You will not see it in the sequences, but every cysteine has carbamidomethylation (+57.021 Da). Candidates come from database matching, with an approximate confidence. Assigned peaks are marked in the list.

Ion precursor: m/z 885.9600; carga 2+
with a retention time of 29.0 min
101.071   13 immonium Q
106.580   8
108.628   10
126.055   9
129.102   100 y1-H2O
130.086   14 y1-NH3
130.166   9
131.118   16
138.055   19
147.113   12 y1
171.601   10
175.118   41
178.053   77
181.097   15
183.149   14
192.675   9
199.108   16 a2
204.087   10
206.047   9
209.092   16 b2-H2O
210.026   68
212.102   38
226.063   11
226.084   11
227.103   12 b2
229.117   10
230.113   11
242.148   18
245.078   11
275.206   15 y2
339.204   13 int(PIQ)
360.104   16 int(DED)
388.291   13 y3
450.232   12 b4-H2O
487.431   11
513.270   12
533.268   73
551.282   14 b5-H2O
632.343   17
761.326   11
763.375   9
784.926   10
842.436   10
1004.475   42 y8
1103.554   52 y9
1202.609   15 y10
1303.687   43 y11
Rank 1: EPIQTVVEQDEDIKK - firm, 99%
Elemental formula: C76H127N19O29 | Theoretical neutral mass: 1769.9047 Da | Precursor mass error: +0.4 ppm | Explained intensity: 41% | Taxon: Homo sapiens | Residues whose order the peaks leave open: E1-P2, I3-Q4, E8-D12

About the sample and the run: The sample was taken from Homo sapiens. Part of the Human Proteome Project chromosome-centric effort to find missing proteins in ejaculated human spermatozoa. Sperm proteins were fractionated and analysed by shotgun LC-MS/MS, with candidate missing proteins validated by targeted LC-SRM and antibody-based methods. Protease used: trypsin. Note that fragmentation was by HCD.